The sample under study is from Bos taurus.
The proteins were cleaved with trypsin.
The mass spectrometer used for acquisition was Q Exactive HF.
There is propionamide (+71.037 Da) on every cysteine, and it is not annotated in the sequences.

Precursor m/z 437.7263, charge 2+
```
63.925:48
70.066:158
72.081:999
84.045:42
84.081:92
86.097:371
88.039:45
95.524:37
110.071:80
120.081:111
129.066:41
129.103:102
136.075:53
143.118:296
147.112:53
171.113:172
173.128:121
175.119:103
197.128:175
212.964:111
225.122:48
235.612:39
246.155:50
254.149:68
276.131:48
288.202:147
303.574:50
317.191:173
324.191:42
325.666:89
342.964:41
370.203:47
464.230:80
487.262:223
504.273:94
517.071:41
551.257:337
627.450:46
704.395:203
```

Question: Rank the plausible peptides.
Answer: (pyro)-QIVSM(ox)AAR
Confidence in the match: very high, 99%

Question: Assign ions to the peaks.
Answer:
- 72.08: immonium V
- 84.05: a(1)
- 86.10: immonium L/I
- 175.12: y(1)
- 197.13: a(2)
- 225.12: b(2)
- 246.16: y(2)
- 276.13: y(5) 2+
- 317.19: y(3)
- 324.19: b(3)
- 325.67: y(6) 2+
- 464.23: y(4)
- 487.26: y(5)-CH4SO
- 551.26: y(5)

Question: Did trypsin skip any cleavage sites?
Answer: No.

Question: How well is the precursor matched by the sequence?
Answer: +0.2 ppm, based on a calculated m/z of 437.7262.